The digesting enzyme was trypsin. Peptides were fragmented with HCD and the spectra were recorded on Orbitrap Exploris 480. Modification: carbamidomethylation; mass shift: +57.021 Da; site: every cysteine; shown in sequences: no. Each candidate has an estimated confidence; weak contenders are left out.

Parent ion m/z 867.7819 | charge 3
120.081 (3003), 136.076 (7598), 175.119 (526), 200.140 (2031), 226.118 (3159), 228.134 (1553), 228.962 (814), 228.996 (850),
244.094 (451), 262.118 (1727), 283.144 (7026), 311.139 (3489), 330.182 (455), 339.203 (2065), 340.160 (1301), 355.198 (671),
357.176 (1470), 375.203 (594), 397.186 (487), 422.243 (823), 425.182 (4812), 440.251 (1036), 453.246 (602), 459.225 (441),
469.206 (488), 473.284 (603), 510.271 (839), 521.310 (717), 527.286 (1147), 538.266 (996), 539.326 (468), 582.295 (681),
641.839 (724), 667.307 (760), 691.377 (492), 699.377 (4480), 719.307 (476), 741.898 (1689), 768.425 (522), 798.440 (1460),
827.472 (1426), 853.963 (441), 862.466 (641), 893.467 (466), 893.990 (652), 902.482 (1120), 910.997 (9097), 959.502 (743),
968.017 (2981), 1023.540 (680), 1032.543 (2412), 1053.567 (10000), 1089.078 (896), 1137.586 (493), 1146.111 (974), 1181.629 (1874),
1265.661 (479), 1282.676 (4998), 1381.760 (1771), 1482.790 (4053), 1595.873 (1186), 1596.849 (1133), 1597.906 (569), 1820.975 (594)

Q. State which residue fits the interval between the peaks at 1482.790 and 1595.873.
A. The peaks are 113.083 apart, matching leucine or isoleucine (L/I) with residue mass 113.084.

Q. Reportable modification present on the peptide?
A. No, none.

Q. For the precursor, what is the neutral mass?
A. The m/z less the proton mass (1.00728), all multiplied by 3, is 2600.324 Da.

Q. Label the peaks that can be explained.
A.
| m/z | ion |
|---|---|
| 175.119 | y1 +R |
| 473.284 | y4 +LNA |
| 699.377 | y6 +PE |
| 827.472 | y7 +K |
| 1053.567 | y9 +PE |
| 527.286 | y9 2+ |
| 1181.629 | y10 +Q |
| 1282.676 | y11 +T |
| 641.839 | y11 2+ |
| 691.377 | y12 2+ +V |
| 1482.790 | y13 +T |
| 741.898 | y13 2+ |
| 1595.873 | y14 +I |
| 798.440 | y14 2+ |
| 862.466 | y15 2+ +Q |
| 1820.975 | y16 +P |
| 910.997 | y16 2+ |
| 968.017 | y17 2+ +N |
| 1032.543 | y18 2+ +E |
| 1089.078 | y19 2+ +L |
| 1146.111 | y20 2+ +N |
| 311.139 | b2 +YF |
| 425.182 | b3 +N |
| 538.266 | b4 +L |
| 667.307 | b5 +E |
| 1265.661 | y11-NH3 |
| 853.963 | y15-NH3 2+ |
| 902.482 | y16-NH3 2+ |
| 959.502 | y17-NH3 2+ |
| 1023.540 | y18-H2O 2+ |
| 1137.586 | y20-NH3 2+ |
| 283.144 | a2 |
| 397.186 | a3 |
| 510.271 | a4 |
| 200.140 | internal NL-CO |
| 226.118 | internal PQ |
| 228.134 | internal NL |
| 244.094 | internal EN |
| 262.118 | internal FN |
| 339.203 | internal PQI |
| 340.160 | internal NPQ |
| 355.198 | internal PEK |
| 357.176 | internal NLE |
| 375.203 | internal FNL |
| 440.251 | internal PQIT |
| 453.246 | internal NPQI |
| 469.206 | internal ENPQ |
| 120.081 | imm(F) |
| 136.076 | imm(Y) |

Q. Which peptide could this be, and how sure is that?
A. YFNLENPQITVTQPEKPELNAR
Assignment confidence: near certain, 99%

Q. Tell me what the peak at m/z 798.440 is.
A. m/z 798.440 = y14 2+; the last 14 residues (ITVTQPEKPELNAR), charge 2+.

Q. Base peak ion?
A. What appears at m/z 1053.567 is y9, namely the last 9 residues (PEKPELNAR), charge 1+.

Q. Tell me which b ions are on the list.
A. b2, b3, b4 and b5.